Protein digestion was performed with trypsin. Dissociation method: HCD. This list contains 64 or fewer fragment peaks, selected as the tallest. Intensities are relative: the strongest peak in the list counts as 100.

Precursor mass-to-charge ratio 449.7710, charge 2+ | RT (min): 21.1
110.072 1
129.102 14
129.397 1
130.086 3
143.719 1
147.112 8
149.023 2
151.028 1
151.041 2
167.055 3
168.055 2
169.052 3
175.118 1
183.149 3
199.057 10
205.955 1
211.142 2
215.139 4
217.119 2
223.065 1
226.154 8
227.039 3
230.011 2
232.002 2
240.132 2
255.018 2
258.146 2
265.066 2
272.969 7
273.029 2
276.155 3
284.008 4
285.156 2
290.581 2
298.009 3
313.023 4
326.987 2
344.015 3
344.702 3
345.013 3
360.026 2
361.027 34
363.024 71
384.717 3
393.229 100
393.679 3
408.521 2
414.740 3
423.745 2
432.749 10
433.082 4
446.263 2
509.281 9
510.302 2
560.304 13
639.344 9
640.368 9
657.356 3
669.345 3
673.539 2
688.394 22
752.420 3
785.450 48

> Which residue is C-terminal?
Lysine, K.

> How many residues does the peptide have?
The peptide has 8 residues.

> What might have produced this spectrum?
IPKNGIEK [0.99]

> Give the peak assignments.
393.23: y_7^2, 785.45: y_7, 688.39: y_6, 129.10: y_1-H2O, 560.30: y_5, 639.34: int(PKNGIE), 226.15: int(PK), 147.11: y_1, 276.16: y_2, 344.70: y_6^2, 384.72: y_7-NH3^2, 752.42: b_7, 130.09: y_1-NH3, 183.15: a_2, 258.15: y_2-H2O, 211.14: b_2, 510.30: b_5, 446.26: y_4, 285.16: int(NGI)

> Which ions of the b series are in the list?
b2, b5 and b7.

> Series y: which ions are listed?
y1, y2, y4, y5, y6 and y7.

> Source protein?
Asparagine synthetase [glutamine-hydrolyzing] (ASNS, P08243), residues 438 to 445.